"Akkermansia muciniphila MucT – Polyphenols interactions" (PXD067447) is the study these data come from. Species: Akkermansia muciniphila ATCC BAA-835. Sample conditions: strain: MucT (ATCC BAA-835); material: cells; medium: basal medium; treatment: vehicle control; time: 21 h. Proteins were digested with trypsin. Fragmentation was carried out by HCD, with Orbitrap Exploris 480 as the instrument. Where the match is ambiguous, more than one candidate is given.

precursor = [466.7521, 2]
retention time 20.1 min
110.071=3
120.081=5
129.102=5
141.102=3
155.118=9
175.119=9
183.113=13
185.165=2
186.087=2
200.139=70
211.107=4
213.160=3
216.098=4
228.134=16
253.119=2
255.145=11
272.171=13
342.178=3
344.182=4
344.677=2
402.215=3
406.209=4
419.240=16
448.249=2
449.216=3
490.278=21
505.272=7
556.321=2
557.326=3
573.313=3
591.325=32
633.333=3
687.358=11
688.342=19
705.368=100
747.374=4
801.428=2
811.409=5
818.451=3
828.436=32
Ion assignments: imm. F (120.081) | y1 (175.119) | a2 (200.139) | b2-NH3 (211.107) | int(NT) (216.098) | b2 (228.134) | y2-NH3 (255.145) | y2 (272.171) | b3 (342.178) | y6-H2O++ (344.182) | y6-NH3++ (344.677) | y3-NH3 (402.215) | y3 (419.240) | y4 (490.278) | y5-H2O (573.313) | y5 (591.325) | y6-H2O (687.358) | y6-NH3 (688.342) | y6 (705.368) | y7-NH3 (801.428) | y7 (818.451)
Candidates, best first:
  NLNTAFPR | 0.99
Elemental formula: C41H65N13O12; Calculated monoisotopic mass: 931.4876 Da; Precursor mass error: +2.2 ppm; Intensity explained: 76%; Backbone bonds with an ion: 7 of 7; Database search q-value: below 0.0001; Species: Akkermansia muciniphila